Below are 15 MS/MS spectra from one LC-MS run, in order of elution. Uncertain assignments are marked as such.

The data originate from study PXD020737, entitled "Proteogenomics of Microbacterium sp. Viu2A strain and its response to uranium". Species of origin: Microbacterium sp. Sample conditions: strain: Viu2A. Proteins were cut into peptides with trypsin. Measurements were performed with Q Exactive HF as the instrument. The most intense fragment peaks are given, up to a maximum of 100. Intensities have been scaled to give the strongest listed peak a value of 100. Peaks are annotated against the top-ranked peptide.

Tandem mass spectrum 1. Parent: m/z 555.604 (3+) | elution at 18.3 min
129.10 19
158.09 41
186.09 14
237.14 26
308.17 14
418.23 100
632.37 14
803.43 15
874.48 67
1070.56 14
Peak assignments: 418.23: y4, 632.37: y6 +TL, 1070.56: y10, 186.09: b2 +NA, 129.10: y1-H2O, 308.17: y6-NH3++, 158.09: a2
Top hit: NANSAHHDSVTLPSSK
P(correct): 90%
Runners-up: n/a
Monoisotopic mass: 1663.7914 Da
Intensity explained: 67%

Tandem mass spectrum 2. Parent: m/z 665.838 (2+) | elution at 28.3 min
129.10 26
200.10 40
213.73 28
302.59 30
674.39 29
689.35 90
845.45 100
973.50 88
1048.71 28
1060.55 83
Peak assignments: 689.35: y7, 845.45: y9 +GV, 973.50: y11 +GA, 200.10: b3 +AGA
Top hit: AGAASGAGVAEATAAR
P(correct): 90%
Runners-up: n/a
Monoisotopic mass: 1329.6637 Da
Intensity explained: 59%

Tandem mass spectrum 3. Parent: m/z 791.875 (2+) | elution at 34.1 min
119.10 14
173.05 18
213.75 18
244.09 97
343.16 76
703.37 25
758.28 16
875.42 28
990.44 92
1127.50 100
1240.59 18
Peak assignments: 703.37: y6, 875.42: y8 +GD, 990.44: y9 +D, 1127.50: y10 +H, 1240.59: y11 +I, 173.05: b2 +DG, 244.09: b3 +A, 343.16: b4 +V
Top hit: DGAVIHDGDTNEAIR
P(correct): 99%
Runners-up: n/a
Monoisotopic mass: 1581.7383 Da
Intensity explained: 90%

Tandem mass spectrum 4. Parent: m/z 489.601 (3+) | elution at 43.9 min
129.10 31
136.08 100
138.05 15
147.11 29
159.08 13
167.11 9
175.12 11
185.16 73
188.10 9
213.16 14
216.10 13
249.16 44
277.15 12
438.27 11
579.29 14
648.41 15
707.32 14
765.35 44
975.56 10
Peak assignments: 147.11: y1 +K, 438.27: y3 +YK, 648.41: y5 +PI, 975.56: y8 +PET, 277.15: b2 +YL, 129.10: y1-H2O, 249.16: a2, 188.10: NT-CO internal, 216.10: NT internal, 136.08: immonium Y
Top hit: YLNTPETPIYKK
P(correct): 85%
Runners-up: YLNTPETPLYKK [5%]
Leucine and isoleucine cannot be told apart here.
Monoisotopic mass: 1465.7817 Da
Intensity explained: 57%

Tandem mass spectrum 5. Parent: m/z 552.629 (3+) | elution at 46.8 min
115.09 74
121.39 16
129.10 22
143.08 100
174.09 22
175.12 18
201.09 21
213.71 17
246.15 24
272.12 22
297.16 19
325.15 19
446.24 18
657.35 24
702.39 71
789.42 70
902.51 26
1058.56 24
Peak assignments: 175.12: y1 +R, 246.15: y2 +A, 446.24: y4 +AE, 702.39: y6 +KQ, 1058.56: y9 +EQV, 657.35: y12++ +AAI, 143.08: b2 +AA, 272.12: b3 +E, 325.15: b4-H2O, 115.09: a2, 201.09: AE internal
Top hit: AAEAAAIEQVKQAEAR
P(correct): 99%
Runners-up: n/a
Monoisotopic mass: 1654.8638 Da
Intensity explained: 68%

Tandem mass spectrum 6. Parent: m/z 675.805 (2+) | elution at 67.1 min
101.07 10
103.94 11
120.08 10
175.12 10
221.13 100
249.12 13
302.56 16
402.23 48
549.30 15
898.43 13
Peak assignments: 402.23: y4, 549.30: y5 +F, 898.43: y8 +DAY, 249.12: b2 +TF, 221.13: a2, 120.08: immonium F
Top hit: TFGM[Oxidation]DAYFPSAK
P(correct): 90%
Runners-up: n/a
Monoisotopic mass: 1349.5962 Da
Intensity explained: 80%

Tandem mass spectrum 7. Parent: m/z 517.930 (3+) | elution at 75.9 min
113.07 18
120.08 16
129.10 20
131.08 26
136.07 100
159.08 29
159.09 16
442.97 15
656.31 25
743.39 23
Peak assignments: 656.31: y5, 159.08: b2 +GT, 131.08: a2
Top hit: GTPDLLDAISEHQR
P(correct): 60%
Runners-up: n/a

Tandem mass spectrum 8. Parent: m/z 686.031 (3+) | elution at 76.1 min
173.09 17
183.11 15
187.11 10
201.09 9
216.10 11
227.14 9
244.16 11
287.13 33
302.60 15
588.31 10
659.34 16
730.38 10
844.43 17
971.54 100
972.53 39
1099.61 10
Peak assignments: 971.54: b9
Top hit: NSGTAKLLWAADLDPGTPTK
P(correct): 60%
Runners-up: n/a

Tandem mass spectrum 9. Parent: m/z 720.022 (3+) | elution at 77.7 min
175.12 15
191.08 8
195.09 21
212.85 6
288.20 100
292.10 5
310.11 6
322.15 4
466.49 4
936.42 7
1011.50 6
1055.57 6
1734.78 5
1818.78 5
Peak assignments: 175.12: y1 +R, 288.20: y2 +L, 1055.57: y9, 195.09: b2 +HG, 310.11: b3 +D, 292.10: b3-H2O
Top hit: HGDSTQAYSRPEELLADLR
P(correct): 90%
Runners-up: n/a
Monoisotopic mass: 2157.0451 Da
Intensity explained: 77%

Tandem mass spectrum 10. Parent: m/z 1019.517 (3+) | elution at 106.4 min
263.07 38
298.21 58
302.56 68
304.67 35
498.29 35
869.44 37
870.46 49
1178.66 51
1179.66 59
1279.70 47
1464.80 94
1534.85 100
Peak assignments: 298.21: b3 +AIL, 498.29: b5 +AE, 869.44: b8 +YAH, 1178.66: b11 +PLV, 1279.70: b12 +T, 1534.85: b15 +LAA, 1179.66: b11 isotope
Top hit: AILAEYAHPLVTLAATM[Oxidation]DEGADKAAELANA
P(correct): 60%
Runners-up: n/a

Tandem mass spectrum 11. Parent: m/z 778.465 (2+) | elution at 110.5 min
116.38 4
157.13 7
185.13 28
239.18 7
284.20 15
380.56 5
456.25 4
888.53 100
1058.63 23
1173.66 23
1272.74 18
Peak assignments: 888.53: y8, 1058.63: y10 +GI, 1173.66: y11 +D, 1272.74: y12 +V, 185.13: b2 +IA, 284.20: b3 +V, 157.13: a2
Top hit: IAVVDGIPVIAYGIR
P(correct): 90%
Runners-up: n/a
Monoisotopic mass: 1554.9134 Da
Intensity explained: 91%

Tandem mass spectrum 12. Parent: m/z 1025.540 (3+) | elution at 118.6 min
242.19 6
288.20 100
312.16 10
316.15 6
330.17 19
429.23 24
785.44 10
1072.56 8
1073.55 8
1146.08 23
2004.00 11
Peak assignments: 288.20: y2 +LR, 1072.56: y9, 330.17: b3 +LSE, 429.23: b4 +V, 785.44: b7 +LKD, 312.16: b3-H2O, 242.19: LK internal, 316.15: SEV internal
Top hit: LSEVLKDPNGLAFTVGFVDGVMRPEDLR
P(correct): 60%
Runners-up: n/a

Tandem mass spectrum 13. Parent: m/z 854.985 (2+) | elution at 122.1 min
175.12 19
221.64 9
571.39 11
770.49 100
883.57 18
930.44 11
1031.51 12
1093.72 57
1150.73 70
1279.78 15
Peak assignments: 175.12: y1 +R, 571.39: y5, 770.49: y8 +GAA, 883.57: y9 +I, 1093.72: y11 +PL, 1150.73: y12 +G, 1279.78: y13 +E
Top hit: SGLGDEGPLIGAAALVLR
P(correct): 90%
Runners-up: n/a
Monoisotopic mass: 1707.9519 Da
Intensity explained: 90%

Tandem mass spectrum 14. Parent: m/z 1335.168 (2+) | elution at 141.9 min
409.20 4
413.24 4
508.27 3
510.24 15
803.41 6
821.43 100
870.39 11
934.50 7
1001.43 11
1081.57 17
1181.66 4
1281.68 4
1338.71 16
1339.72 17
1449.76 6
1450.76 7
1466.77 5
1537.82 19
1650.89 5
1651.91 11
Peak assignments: 409.20: y3 +MMK, 510.24: y4 +T, 821.43: y7 +PTL, 934.50: y8 +I, 1081.57: y9 +F, 1281.68: y11 +TV, 1338.71: y12 +G, 1466.77: y13 +Q, 1537.82: y14 +A, 1650.89: y15 +L, 803.41: y7-H2O, 1449.76: y13-NH3, 870.39: b9-H2O, 1001.43: b10-H2O, 413.24: PTLT internal, 1339.72: y12 isotope, 1450.76: y13-NH3 isotope
Top hit: ALDDATAETMLAQGTVFIPTLTMMK
P(correct): 90%
Runners-up: n/a
Monoisotopic mass: 2668.3162 Da
Intensity explained: 93%

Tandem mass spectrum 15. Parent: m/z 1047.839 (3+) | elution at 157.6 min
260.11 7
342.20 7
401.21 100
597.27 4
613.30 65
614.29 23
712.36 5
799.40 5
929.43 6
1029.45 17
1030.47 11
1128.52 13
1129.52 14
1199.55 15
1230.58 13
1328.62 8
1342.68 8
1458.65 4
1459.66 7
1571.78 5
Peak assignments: 401.21: y3 +PER, 613.30: y5 +PD, 712.36: y6 +V, 799.40: y7 +S, 1029.45: y9 +DD, 1128.52: y10 +V, 1199.55: y11 +A, 1458.65: y13 +MQ, 929.43: b8, 1030.47: b9 +T, 1342.68: b12 +QAI, 260.11: MQ internal, 342.20: ILD internal, 1129.52: y10 isotope
Top hit: ALEGDEKWTQAILDLMQAVDDSVPDPER
P(correct): 90%
Runners-up: n/a
Monoisotopic mass: 3140.4972 Da
Intensity explained: 82%